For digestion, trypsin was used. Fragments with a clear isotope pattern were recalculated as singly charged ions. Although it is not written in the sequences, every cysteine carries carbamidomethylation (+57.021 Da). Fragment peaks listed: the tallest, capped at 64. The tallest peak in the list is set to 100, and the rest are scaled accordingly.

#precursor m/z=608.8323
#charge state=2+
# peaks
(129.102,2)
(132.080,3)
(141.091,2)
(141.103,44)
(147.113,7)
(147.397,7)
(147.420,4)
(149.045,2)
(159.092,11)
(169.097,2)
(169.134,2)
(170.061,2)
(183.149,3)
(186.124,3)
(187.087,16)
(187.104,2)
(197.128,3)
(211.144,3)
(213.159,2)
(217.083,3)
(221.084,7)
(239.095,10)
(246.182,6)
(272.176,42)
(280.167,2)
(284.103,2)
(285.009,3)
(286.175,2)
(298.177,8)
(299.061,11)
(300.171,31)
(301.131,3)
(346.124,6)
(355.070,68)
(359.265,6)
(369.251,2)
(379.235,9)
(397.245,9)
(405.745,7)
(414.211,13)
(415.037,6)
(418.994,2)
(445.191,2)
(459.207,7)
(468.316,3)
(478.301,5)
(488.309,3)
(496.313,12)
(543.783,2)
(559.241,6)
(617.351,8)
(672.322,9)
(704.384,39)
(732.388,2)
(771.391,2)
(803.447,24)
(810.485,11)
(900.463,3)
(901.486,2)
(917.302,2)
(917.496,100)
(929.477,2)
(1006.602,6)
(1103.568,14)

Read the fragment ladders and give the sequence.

The 2+ precursor ion, m/z 608.8323, has neutral mass 1215.650 Da.

The y-ion series, read from the C-terminus, with a start of 19.018 (water plus a proton):
y1 147.113: +128.095 = K
y2 246.182: +99.069 = V
y3 359.265: +113.083 = L/I
y4 488.309: +129.044 = E
y5 617.351: +129.042 = E
y6 704.384: +87.033 = S
y7 803.447: +99.063 = V
y8 917.496: +114.049 = N
y9 1103.568: +186.072 = W
From: last y ion; to: whole peptide (MH+); difference: 113.09 = L/I

b-ion ladder, read starting at the N-terminus, from a single proton (1.007):
b2 300.171: +299.164 = a gap (could be L/I + W, in either order)
b3 414.211: +114.040 = N

With a calculated mass of 1215.650 Da, LWNVSEELVK is the matched peptide. Note that the steps do not separate L from I.

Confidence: secure
Peak identities:
mz,ion
129.102,y1-H2O
147.113,y1
159.092,Imm-W
213.159,internal-LV
217.083,internal-SE
246.182,y2
272.176,a2
300.171,b2
301.131,internal-WN
346.124,internal-SEE
359.265,y3
414.211,b3
445.191,internal-VSEE
459.207,internal-SEEL
488.309,y4
543.783,y9-NH3 2+
617.351,y5
704.384,y6
803.447,y7
900.463,y8-NH3
917.496,y8
1103.568,y9